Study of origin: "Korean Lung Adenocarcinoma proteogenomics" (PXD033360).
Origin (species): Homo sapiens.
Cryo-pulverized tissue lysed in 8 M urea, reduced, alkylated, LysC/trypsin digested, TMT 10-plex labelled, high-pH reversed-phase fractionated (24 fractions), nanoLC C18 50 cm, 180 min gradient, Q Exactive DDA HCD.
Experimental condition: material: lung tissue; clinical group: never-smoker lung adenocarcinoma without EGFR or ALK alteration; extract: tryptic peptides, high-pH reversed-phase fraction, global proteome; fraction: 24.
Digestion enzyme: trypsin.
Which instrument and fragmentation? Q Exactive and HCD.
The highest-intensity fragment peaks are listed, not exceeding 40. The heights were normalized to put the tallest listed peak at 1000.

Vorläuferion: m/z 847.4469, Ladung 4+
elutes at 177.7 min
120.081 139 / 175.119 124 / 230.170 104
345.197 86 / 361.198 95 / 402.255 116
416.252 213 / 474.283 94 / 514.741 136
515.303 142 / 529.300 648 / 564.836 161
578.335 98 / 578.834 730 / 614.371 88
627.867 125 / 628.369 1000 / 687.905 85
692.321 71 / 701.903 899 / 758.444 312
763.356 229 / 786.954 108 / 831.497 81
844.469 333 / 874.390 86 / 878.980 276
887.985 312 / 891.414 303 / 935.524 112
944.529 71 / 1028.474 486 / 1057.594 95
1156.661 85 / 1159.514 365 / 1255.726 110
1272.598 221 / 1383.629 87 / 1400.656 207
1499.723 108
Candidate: [+229.1629]-DK[+229.1629]EPEVVFIGDSLVQLMHQC[+57.0215]EIWR - 99%
Mass error: +0.5 ppm; Intensity explained: 91%; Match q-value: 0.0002; From protein: Platelet-activating factor acetylhydrolase IB subunit alpha1 (PAFAH1B3, Q15102); Taxon: Homo sapiens; Precursor neutral mass: 3385.758 Da; Residues the ladder does not order: K2-E3, P4-E5, C20-E21
Fragment annotation:
120.081 139 "imm(F)" / 175.119 124 "y1" / 230.170 104 "intact tag"
345.197 86 "b1" / 361.198 95 "y2" / 402.255 116 "?"
416.252 213 "b3(2+)" / 474.283 94 "y3" / 514.741 136 "y7(2+)"
515.303 142 "?" / 529.300 648 "b5(2+)" / 564.836 161 "?"
578.335 98 "?" / 578.834 730 "b6(2+)" / 614.371 88 "?"
627.867 125 "?" / 628.369 1000 "b7(2+)" / 687.905 85 "?"
692.321 71 "y10-NH3(2+)" / 701.903 899 "b8(2+)" / 758.444 312 "b9(2+)"
763.356 229 "y5" / 786.954 108 "b10(2+)" / 831.497 81 "b3"
844.469 333 "b11(2+)" / 874.390 86 "y6-NH3" / 878.980 276 "b12-H2O(2+)"
887.985 312 "b12(2+)" / 891.414 303 "y6" / 935.524 112 "b13-H2O(2+)"
944.529 71 "b13(2+)" / 1028.474 486 "y7" / 1057.594 95 "b5"
1156.661 85 "b6" / 1159.514 365 "y8" / 1255.726 110 "b7"
1272.598 221 "y9" / 1383.629 87 "y10-NH3" / 1400.656 207 "y10"
1499.723 108 "y11"